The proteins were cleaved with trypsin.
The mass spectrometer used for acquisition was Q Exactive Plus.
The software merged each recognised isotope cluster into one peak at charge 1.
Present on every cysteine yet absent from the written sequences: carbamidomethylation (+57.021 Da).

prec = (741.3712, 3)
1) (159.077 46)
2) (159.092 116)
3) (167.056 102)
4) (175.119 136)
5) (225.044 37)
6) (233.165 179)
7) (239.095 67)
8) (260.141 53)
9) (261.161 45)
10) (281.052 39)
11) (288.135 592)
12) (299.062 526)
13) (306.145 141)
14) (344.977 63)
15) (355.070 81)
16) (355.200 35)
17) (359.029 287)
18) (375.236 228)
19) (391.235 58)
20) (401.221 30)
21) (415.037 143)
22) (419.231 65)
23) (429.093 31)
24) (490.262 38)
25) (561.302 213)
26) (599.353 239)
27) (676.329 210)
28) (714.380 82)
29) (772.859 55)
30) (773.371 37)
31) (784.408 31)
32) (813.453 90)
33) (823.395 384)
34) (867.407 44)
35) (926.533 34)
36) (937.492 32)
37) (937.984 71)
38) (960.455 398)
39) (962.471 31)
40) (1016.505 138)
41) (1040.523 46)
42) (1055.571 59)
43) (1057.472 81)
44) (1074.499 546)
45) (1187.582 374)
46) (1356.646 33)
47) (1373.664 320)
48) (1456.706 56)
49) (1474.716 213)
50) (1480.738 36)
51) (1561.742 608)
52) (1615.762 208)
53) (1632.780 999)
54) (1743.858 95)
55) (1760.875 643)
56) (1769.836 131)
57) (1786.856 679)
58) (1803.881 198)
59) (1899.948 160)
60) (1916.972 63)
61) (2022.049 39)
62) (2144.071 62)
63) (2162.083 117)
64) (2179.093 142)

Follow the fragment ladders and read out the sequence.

The precursor appears at m/z 741.3712 with charge 3+; its neutral mass is 2221.092 Da.

y series | from C-terminus | start H2O + H+ (19.018):
y1 175.119: +156.101 = R
y3 375.236: +200.117 = a gap that may be L/I + S, or T + V (this step gives no order)
y4 490.262: +115.026 = D
y5 561.302: +71.040 = A
y6 676.329: +115.027 = D
y7 823.395: +147.066 = F
y8 960.455: +137.060 = H
y9 1074.499: +114.044 = N
y10 1187.582: +113.083 = L/I
y11 1373.664: +186.082 = W
y12 1474.716: +101.052 = T
y13 1561.742: +87.026 = S
y14 1632.780: +71.038 = A
y15 1803.881: +171.101 = K(+43.01)
y16 1916.972: +113.091 = L/I
Taking the last y ion from MH+ leaves 305.13 = a gap (residues unknown)

b series, N-terminal residue first, counted from a proton (1.007):
b2 159.077: +158.070 = a gap that may be A + S, or G + T (this step gives no order)
b3 306.145: +147.068 = F
b4 419.231: +113.086 = L/I

Partial sequence: [gap 158.070]FLK[Carbamyl]ASTWLNHFDAD[gap 200.117]R. Mass does not tell L from I, so L stands for either.

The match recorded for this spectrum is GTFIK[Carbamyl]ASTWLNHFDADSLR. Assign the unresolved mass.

158.070 = GT (calculated 158.069)
200.117 = SL (calculated 200.116)
The whole peptide comes to 2221.092 Da, against 2221.092 measured.

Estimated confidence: 0.90
Fragment assignments: 175.119: y1, 375.236: y3, 490.262: y4, 561.302: y5, 676.329: y6, 823.395: y7, 960.455: y8, 1074.499: y9, 1187.582: y10, 1373.664: y11, 1474.716: y12, 1561.742: y13, 1632.780: y14, 1803.881: y15, 1916.972: y16, 159.077: b2, 306.145: b3, 419.231: b4, 1057.472: y9-NH3, 1356.646: y11-NH3, 1456.706: y12-H2O, 772.859: y13-NH3²⁺, 1615.762: y14-NH3, 1786.856: y15-NH3, 1899.948: y16-NH3, 288.135: b3-H2O, 401.221: b4-H2O, 391.235: a4, 233.165: int(FI-CO), 261.161: int(FI), 159.092: imm. W